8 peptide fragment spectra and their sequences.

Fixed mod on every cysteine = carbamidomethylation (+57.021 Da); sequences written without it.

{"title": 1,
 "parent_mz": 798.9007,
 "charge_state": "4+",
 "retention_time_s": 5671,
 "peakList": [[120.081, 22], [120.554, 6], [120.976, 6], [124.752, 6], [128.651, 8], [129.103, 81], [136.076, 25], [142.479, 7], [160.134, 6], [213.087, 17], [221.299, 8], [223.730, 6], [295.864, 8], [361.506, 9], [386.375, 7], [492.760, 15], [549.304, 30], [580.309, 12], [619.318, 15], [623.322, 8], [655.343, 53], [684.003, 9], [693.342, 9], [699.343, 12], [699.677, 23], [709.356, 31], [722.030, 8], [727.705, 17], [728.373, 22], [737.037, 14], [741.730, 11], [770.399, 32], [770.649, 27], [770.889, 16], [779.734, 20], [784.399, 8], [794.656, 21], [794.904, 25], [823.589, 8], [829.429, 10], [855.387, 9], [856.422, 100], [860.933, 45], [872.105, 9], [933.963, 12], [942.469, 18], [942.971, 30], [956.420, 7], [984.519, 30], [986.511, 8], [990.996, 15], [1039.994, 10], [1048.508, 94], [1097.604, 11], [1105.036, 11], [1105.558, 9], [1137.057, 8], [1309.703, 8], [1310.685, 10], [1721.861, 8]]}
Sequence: DGLFLRCCRELATKYPDIKFEERYL (0.90)
Modified residues: only the fixed ones
Chemical formula: C143H222N38O41S2
Monoisotopic mass: 3191.5896 Da
Backbone bonds with an ion: 8 of 24
Order not shown by the fragments: D1-K14, E22-L25
Assignments: 580.31 [y4], 709.36 [y5], 856.42 [y6], 984.52 [y7], 492.76 [y7++], 1097.60 [y8], 549.30 [y8++], 655.34 [y10++], 860.93 [b14++], 942.47 [b15++], 991.00 [b16++], 1048.51 [b17++], 699.34 [b17+++], 737.04 [b18+++], 779.73 [b19+++], 933.96 [b15-NH3++], 1039.99 [b17-NH3++], 794.66 [parent-NH3++++], 213.09 [internal PD], 120.08 [immonium F], 136.08 [immonium Y], 699.68 [b17+++ M+1], 794.90 [parent-NH3++++ M+1], 942.97 [b15++ M+1]

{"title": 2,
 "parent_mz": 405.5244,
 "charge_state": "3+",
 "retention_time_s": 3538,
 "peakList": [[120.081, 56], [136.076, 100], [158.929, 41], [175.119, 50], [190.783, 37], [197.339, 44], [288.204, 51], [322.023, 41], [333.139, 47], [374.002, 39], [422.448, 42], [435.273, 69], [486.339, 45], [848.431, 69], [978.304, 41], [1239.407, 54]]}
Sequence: DGGHYYSFIR (0.90)
Modified residues: none
Chemical formula: C56H75N15O16
Monoisotopic mass: 1213.5516 Da
Backbone bonds with an ion: 4 of 9
Order not shown by the fragments: D1-H4, Y5-S7
Assignments: 175.12 [y1], 288.20 [y2], 435.27 [y3], 848.43 [y6], 120.08 [immonium F], 136.08 [immonium Y]

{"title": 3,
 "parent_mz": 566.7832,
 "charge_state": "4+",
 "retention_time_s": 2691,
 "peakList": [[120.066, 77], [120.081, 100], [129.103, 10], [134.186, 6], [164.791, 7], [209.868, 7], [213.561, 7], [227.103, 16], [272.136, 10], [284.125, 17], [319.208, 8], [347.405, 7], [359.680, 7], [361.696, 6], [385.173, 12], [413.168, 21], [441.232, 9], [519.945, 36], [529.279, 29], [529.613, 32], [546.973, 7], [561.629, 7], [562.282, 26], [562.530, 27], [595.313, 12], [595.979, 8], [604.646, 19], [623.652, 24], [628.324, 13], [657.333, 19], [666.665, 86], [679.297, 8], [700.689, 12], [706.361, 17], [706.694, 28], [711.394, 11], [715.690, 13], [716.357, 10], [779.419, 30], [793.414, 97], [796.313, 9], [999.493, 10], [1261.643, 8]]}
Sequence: DRPEQVRPKDNLHPEGEFT (0.90)
Modified residues: none
Chemical formula: C97H150N30O33
Monoisotopic mass: 2263.0982 Da
Backbone bonds with an ion: 8 of 18
Order not shown by the fragments: D1-R2, P3-R7, P8-H13
Assignments: 120.07 [y1], 679.30 [y6], 272.14 [b2], 441.23 [b7++], 793.41 [b13++], 529.28 [b13+++], 561.63 [b14+++], 604.65 [b15+++], 623.65 [b16+++], 999.49 [b17++], 666.67 [b17+++], 715.69 [b18+++], 562.28 [parent-H2O++++], 562.53 [parent-NH3++++], 227.10 [internal PE], 284.13 [internal PEG], 413.17 [internal PEGE], 120.08 [immonium F], 529.61 [b13+++ M+1]

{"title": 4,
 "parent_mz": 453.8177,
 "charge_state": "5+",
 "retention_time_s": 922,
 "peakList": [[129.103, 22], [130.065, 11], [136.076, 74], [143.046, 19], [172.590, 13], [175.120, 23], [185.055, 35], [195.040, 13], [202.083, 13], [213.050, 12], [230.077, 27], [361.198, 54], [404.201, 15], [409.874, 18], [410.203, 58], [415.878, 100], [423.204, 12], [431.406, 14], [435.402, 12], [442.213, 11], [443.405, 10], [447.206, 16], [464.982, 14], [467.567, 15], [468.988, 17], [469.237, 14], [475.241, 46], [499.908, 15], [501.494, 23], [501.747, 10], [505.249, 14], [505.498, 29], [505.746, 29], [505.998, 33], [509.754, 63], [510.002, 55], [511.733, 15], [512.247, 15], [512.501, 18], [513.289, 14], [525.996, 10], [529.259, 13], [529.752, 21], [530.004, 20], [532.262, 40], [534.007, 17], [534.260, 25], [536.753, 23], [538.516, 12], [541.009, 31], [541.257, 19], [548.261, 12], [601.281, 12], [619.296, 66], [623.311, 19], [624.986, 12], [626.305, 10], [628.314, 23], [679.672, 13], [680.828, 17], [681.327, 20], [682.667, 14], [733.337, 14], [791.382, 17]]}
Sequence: DNYNRNKDNRNKNSGNWR (0.99)
Modified residues: none
Chemical formula: C91H141N37O32
Monoisotopic mass: 2264.0543 Da
Backbone bonds with an ion: 10 of 17
Order not shown by the fragments: D1-N2, N4-K7, N9-K12
Assignments: 175.12 [y1], 361.20 [y2], 475.24 [y3], 532.26 [y4], 619.30 [y5], 733.34 [y6], 623.31 [y10++], 415.88 [y10+++], 680.83 [y11++], 624.99 [y15+++], 230.08 [b2], 172.59 [y2-NH3++], 601.28 [y5-H2O], 213.05 [b2-NH3], 202.08 [a2], 513.29 [internal NRNK], 548.26 [internal NYNR], 136.08 [immonium Y], 681.33 [y11++ M+1]

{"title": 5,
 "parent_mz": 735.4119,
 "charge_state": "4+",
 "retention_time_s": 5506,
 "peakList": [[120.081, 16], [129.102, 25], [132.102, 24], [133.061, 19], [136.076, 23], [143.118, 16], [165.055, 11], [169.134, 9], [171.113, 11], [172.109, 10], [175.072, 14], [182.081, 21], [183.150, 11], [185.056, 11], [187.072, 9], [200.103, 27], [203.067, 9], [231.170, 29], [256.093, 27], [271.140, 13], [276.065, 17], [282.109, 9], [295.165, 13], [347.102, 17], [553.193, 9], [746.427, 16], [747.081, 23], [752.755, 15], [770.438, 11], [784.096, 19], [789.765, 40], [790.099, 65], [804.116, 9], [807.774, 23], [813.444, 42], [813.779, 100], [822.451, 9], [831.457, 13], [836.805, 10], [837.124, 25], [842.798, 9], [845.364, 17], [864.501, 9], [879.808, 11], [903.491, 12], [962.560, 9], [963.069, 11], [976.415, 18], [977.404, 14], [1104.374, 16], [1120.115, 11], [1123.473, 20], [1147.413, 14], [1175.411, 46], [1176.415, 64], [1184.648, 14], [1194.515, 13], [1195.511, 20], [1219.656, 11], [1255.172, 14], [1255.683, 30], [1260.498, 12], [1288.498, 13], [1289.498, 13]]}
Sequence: DSPIAMKLKKICLKTPVGEEQAAQAVL (0.90)
Modified residues: only the fixed ones
Chemical formula: C129H224N34O39S2
Monoisotopic mass: 2937.6031 Da
Backbone bonds with an ion: 10 of 26
Order not shown by the fragments: D1-S2, P3-T15, P16-V17, G18-E20
Assignments: 132.10 [y1], 231.17 [y2], 203.07 [b2], 864.50 [b15++], 962.56 [b17++], 1120.12 [b20++], 747.08 [b20+++], 789.77 [b21+++], 1219.66 [b22++], 813.44 [b22+++], 1255.17 [b23++], 837.12 [b23+++], 879.81 [b24+++], 903.49 [b25+++], 185.06 [b2-H2O], 282.11 [b3-H2O], 175.07 [a2], 271.14 [internal QAA], 790.10 [b21+++ M+1], 813.78 [b22+++ M+1], 963.07 [b17++ M+1], 1255.68 [b23++ M+1]

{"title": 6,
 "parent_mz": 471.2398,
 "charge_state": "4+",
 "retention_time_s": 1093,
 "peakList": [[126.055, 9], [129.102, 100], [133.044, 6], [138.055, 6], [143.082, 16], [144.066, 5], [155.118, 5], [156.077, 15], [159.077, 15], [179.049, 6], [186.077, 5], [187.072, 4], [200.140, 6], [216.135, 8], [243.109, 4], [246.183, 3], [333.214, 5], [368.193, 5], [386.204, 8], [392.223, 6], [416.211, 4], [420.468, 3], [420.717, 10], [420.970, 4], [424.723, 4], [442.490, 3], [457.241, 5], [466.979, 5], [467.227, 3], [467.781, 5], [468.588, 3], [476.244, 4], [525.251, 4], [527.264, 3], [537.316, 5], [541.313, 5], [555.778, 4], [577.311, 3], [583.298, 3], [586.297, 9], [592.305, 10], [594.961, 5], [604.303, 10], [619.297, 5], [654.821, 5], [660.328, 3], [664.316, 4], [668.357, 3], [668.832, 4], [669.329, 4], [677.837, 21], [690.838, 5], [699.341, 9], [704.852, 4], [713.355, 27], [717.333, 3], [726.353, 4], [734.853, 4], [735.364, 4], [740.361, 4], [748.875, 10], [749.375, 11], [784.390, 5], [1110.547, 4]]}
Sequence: DAKAAAGNPRATQCHSKV (0.90)
Modified residues: only the fixed ones
Chemical formula: C76H128N28O26S
Monoisotopic mass: 1880.9275 Da
Backbone bonds with an ion: 8 of 17
Order not shown by the fragments: D1-A2, G7-N8, P9-H15, K17-V18
Assignments: 246.18 [y2], 333.21 [y3], 592.31 [y10++], 677.84 [y12++], 713.36 [y13++], 748.88 [y14++], 784.39 [y15++], 424.72 [y16++++], 187.07 [b2], 386.20 [b4], 457.24 [b5], 699.34 [b8], 583.30 [y10-H2O++], 668.83 [y12-H2O++], 669.33 [y12-NH3++], 368.19 [b4-H2O], 159.08 [a2], 466.98 [parent-NH3++++], 243.11 [internal AGN], 133.04 [immonium C(cam)], 467.23 [parent-NH3++++ M+1], 749.38 [y14++ M+1]

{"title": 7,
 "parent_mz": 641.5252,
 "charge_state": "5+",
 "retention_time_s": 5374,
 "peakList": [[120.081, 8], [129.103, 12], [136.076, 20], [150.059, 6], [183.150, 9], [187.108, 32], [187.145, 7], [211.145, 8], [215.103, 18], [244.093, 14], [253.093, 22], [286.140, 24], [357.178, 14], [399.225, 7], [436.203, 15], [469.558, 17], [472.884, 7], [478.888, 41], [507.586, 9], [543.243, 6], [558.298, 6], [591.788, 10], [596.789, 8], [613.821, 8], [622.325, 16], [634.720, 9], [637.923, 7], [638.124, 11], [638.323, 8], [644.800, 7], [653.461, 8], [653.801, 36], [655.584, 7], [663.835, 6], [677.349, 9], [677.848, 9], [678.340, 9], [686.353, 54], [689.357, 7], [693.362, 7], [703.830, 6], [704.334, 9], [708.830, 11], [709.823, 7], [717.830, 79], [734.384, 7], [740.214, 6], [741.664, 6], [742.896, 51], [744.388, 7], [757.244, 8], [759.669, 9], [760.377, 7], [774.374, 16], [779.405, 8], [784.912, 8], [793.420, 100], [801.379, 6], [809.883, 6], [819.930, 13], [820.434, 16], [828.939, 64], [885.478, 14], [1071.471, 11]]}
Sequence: DHGALFHRQEDQLATLQQQLREARDEV (0.90)
Modified residues: none
Chemical formula: C135H215N45O46
Monoisotopic mass: 3202.5868 Da
Backbone bonds with an ion: 9 of 26
Order not shown by the fragments: D1-H2, G3-D11, Q19-V27
Assignments: 558.30 [y9++], 622.33 [y10++], 686.35 [y11++], 742.90 [y12++], 793.42 [y13++], 828.94 [y14++], 885.48 [y15++], 253.09 [b2], 653.80 [b11++], 436.20 [b11+++], 717.83 [b12++], 478.89 [b12+++], 774.37 [b13++], 809.88 [b14++], 677.35 [y11-H2O++], 734.38 [y12-NH3++], 784.91 [y13-NH3++], 819.93 [y14-H2O++], 644.80 [b11-H2O++], 708.83 [b12-H2O++], 801.38 [b14-NH3++], 637.92 [parent-H2O^5], 638.12 [parent-NH3^5], 244.09 [internal DQ], 357.18 [internal DQL], 120.08 [immonium F], 638.32 [parent-NH3^5 M+1], 677.85 [y11-H2O++ M+1], 820.43 [y14-H2O++ M+1]

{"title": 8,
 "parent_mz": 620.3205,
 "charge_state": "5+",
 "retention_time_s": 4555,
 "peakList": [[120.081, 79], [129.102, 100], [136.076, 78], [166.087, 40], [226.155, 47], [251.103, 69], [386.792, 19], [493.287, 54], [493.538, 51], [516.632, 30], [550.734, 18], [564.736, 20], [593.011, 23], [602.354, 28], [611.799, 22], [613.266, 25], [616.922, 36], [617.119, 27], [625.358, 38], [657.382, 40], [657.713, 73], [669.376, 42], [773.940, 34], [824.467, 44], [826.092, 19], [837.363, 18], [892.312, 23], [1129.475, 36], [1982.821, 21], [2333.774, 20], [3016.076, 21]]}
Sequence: DYEHKYYEPPKTPLSPKFNARELKF (0.90)
Modified residues: none
Chemical formula: C146H213N35O40
Monoisotopic mass: 3096.5709 Da
Backbone bonds with an ion: 6 of 24
Order not shown by the fragments: D1-E8, P10-K11, P13-S15, P16-K24
Assignments: 166.09 [y1], 625.36 [y10++], 773.94 [y13++], 824.47 [y14++], 657.38 [y17+++], 564.74 [b8++], 613.27 [b9++], 251.10 [a2], 616.92 [parent-NH3^5], 226.16 [internal PK], 120.08 [immonium F], 136.08 [immonium Y], 617.12 [parent-NH3^5 M+1], 657.71 [y17+++ M+1]

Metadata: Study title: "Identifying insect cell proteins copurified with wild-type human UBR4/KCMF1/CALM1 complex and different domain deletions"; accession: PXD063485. Sample origin: Trichoplusia ni. Recorded for this sample: strain: High Five cells; material: purified recombinant human UBR4/KCMF1/CALM1 complex with copurified insect proteins; extract: HisTrap affinity and size-exclusion purification. The protease used was Asp-N. How were the spectra acquired? On Orbitrap Exploris 480, using HCD.